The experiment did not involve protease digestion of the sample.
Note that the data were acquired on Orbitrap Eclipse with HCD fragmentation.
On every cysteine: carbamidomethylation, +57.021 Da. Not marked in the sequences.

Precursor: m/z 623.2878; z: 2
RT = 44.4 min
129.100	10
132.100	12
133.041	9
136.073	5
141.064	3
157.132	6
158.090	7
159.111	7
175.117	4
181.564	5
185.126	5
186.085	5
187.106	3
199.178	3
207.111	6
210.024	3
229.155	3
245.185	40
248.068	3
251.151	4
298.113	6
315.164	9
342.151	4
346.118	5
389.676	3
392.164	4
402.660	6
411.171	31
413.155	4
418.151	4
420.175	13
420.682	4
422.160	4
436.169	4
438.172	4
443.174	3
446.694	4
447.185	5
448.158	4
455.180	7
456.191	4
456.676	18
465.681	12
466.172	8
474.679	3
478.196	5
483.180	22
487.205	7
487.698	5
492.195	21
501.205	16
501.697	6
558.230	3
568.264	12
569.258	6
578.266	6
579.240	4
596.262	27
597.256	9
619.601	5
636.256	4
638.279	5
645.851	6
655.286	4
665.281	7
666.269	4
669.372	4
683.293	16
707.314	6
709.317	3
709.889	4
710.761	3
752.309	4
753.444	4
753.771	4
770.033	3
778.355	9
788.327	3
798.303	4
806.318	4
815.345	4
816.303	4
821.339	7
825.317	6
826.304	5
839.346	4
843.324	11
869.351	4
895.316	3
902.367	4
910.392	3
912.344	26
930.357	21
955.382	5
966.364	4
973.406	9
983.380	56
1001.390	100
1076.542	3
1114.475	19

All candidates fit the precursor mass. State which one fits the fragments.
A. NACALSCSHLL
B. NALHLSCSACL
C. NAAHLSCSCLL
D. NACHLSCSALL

D, NACHLSCSALL. In terms of matched b and y ions, the counts are 8 for A, 3 for B, 6 for C and 15 for D.

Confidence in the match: 0.99
Peak labels: y1 (132.100), a2 (158.090), b2 (186.085), y2 (245.185), int. SC (248.068), int. HL (251.151), b6++ (342.151), b3 (346.118), b7-H2O++ (413.155), b7++ (422.160), a4 (455.180), b8-H2O++ (456.676), b8++ (465.681), b4 (483.180), b9-H2O++ (492.195), b9++ (501.205), a5 (568.264), b5-NH3 (579.240), b5 (596.262), b6-H2O (665.281), b6-NH3 (666.269), b6 (683.293), b7-H2O (825.317), b7-NH3 (826.304), b7 (843.324), a8 (902.367), b8-H2O (912.344), b8 (930.357), b9-H2O (983.380), b9 (1001.390), b10 (1114.475)